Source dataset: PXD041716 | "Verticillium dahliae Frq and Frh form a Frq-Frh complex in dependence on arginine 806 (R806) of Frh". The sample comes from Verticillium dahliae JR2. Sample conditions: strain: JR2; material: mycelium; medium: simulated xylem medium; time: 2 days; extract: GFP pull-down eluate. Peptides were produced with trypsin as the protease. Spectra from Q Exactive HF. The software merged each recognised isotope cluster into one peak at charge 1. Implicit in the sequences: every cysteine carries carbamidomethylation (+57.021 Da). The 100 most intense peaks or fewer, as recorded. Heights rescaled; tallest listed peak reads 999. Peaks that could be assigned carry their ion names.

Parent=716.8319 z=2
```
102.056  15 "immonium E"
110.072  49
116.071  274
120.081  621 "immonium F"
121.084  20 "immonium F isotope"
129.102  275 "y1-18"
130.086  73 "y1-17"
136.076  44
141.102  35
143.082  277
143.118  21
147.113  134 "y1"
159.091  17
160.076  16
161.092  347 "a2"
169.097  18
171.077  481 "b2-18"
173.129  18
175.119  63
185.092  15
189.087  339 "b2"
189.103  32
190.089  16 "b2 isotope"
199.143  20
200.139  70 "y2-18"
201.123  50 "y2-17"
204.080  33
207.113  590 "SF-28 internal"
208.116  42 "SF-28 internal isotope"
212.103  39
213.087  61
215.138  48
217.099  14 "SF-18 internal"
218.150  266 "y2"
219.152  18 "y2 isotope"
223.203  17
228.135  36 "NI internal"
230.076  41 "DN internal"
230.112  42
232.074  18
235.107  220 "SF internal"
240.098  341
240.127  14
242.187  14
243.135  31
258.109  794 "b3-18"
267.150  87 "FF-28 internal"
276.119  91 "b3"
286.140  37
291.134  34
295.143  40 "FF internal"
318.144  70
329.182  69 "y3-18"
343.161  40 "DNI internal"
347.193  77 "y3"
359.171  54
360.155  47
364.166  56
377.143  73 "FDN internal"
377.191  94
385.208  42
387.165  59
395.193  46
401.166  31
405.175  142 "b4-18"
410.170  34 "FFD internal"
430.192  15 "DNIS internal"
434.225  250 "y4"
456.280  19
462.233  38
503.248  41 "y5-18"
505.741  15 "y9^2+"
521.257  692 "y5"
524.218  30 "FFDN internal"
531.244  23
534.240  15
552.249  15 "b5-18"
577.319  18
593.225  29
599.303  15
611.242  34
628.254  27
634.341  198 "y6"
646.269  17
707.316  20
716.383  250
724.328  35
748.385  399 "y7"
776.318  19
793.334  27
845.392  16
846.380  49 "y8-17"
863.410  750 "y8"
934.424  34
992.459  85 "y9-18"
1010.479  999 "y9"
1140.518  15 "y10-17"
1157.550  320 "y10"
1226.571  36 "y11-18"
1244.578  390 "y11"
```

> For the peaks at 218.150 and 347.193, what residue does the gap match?
It works out to 129.043, which fits glutamate (E) (residue mass 129.043).

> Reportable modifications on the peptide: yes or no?
The answer is no.

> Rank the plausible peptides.
STSFFDNISSEAK [0.99]

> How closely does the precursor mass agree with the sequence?
The mass error is -1.8 ppm, as the calculated m/z is 716.8332.

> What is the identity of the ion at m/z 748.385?
m/z 748.385 is labelled y7, which refers to the last 7 residues (NISSEAK), charge 1+.

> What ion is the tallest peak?
Peak at m/z 1010.479, assigned y9: the last 9 residues (FDNISSEAK), charge 1+.

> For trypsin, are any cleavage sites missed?
Missed cleavages: none.